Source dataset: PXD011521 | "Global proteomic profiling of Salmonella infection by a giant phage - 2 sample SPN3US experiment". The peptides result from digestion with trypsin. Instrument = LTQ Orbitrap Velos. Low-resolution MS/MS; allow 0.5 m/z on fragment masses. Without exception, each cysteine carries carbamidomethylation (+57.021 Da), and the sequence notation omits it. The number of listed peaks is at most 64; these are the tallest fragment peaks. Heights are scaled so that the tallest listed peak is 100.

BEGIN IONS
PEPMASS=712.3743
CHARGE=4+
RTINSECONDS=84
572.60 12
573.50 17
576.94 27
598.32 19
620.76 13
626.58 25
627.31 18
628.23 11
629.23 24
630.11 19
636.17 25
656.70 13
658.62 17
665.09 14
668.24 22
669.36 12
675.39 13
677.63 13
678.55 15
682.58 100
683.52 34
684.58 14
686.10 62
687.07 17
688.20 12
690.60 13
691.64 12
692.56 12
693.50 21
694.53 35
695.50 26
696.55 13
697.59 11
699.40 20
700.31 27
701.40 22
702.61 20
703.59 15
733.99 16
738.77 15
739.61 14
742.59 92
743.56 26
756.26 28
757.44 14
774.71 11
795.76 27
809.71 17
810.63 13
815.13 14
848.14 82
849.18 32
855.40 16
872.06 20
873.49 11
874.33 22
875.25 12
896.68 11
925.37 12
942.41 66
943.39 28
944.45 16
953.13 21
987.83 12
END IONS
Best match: VQQLIHPGAEALLLPNPISVEM[Oxidation]SAM[Oxidation]R, probability 90%
Chemical formula: C124H208N34O38S2 | Precursor error: -5.2 ppm | Share of listed intensity explained: 38% | Stretches of unproven order: V1-G8, A9-L13, P15-N16, M22-R26
Matched peaks: {"y_5": 627.31, "y_12^2+": 682.58, "b_13^2+": 686.10, "b_14^2+": 742.59, "y_6": 756.26, "y_6 isotope": 757.44, "b_16^2+": 848.14, "y_7": 855.40, "b_8": 873.49, "b_17^2+": 896.68, "y_8": 942.41, "y_8 isotope": 943.39, "b_18^2+": 953.13}